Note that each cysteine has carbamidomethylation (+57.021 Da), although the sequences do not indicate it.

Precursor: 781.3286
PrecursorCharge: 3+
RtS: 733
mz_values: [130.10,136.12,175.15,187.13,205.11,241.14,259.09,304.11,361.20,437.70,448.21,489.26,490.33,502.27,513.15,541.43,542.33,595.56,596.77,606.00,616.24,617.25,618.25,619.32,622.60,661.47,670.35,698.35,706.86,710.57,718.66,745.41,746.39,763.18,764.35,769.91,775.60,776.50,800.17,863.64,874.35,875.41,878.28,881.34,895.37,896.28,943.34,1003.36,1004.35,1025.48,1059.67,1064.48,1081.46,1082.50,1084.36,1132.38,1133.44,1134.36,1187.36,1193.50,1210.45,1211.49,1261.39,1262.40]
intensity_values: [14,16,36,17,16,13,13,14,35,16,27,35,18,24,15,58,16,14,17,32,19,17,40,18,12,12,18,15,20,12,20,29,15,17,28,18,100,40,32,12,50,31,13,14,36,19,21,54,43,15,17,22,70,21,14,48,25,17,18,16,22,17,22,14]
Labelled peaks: {"imm. Y": 136.12, "y1": 175.15, "y2": 304.11, "y3": 361.20, "b7++": 437.70, "y7++": 448.21, "y4": 489.26, "b8++": 502.27, "y9++": 541.43, "y10-H2O++": 596.77, "y10++": 606.00, "b5": 616.24, "y5": 618.25, "y5 13C": 619.32, "y11-H2O++ or b16+++": 661.47, "y11++": 670.35, "b6": 745.41, "b6 13C": 746.39, "y6-NH3": 764.35, "precursor-H2O+++": 775.60, "b7": 874.35, "b7 13C": 875.41, "y7": 895.37, "y7 13C": 896.28, "b8": 1003.36, "b8 13C": 1004.35, "y9": 1081.46, "y9 13C": 1082.50, "b18++": 1084.36, "b9": 1132.38, "b9 13C": 1133.44, "y10-NH3": 1193.50, "y10": 1210.45, "y10 13C": 1211.49, "b10": 1261.39, "b10 13C": 1262.40}
Putative peptide: SQREDEEEEEGENYQ[+0.9840]KGER (90%) / SQREDEEEEEGEN[+0.9840]YQKGER (5%)
The fragments leave the site open.
Formula: C92H140N28O44; Mass error: +2.6 ppm; Cleavages seen: 12 of 18; Protein match: Secretogranin-1 (CHGB, P05060); Precursor neutral mass: 2340.964 Da; Order not shown by the fragments: S1-D5, G11-E12, N13-Y14

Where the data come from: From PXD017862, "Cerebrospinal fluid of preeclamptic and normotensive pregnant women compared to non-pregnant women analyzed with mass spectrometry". This sample is of Homo sapiens origin. CSF (1 mL) taken before anesthetic administration, centrifuged within one hour, stored at -80 °C; label-free LC-MS/MS on an Orbitrap Fusion Lumos. The sample: material: cerebrospinal fluid; clinical group: non-pregnant. Protein cleavage by trypsin. Tandem mass spectra were obtained on Orbitrap Fusion Lumos by means of HCD fragmentation. Fragment tolerance: 0.5 m/z.